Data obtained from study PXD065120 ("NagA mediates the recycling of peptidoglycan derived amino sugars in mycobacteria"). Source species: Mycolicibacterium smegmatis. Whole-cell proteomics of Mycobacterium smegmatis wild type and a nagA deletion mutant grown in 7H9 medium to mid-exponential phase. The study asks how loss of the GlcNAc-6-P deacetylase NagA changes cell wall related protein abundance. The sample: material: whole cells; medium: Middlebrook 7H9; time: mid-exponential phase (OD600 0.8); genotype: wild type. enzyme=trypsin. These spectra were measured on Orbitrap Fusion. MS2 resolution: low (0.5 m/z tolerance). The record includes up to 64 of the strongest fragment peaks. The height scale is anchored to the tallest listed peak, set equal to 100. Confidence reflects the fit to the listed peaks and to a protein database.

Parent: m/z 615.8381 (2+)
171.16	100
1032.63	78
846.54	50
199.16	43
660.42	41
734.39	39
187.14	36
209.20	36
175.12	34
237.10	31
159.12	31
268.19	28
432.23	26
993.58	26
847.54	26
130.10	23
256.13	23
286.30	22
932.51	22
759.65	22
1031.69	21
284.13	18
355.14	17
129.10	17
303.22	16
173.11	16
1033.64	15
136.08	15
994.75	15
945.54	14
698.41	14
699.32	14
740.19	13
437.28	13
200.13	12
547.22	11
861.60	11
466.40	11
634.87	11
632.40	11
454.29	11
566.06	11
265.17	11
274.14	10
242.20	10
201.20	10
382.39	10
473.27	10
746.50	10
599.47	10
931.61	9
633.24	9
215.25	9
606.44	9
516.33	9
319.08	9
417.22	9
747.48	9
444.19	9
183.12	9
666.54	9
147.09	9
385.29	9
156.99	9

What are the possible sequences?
{"VVSVSVIDEAGR": 0.99}

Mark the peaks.
171.16 [a2], 175.12 [y1], 199.16 [b2], 268.19 [b3-H2O], 286.30 [b3], 303.22 [y3], 385.29 [b4], 432.23 [y4], 454.29 [b5-H2O], 547.22 [y5], 660.42 [y6], 666.54 [b7-H2O], 846.54 [y8], 847.54 [y8 M+1], 945.54 [y9], 1032.63 [y10], 1033.64 [y10 M+1]

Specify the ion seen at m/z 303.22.
The ion at m/z 303.22 is y3, corresponding to the last 3 residues (AGR), charge 1+.

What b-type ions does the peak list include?
b2, b3 and b4.

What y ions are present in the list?
y1, y3, y4, y5, y6, y8, y9 and y10.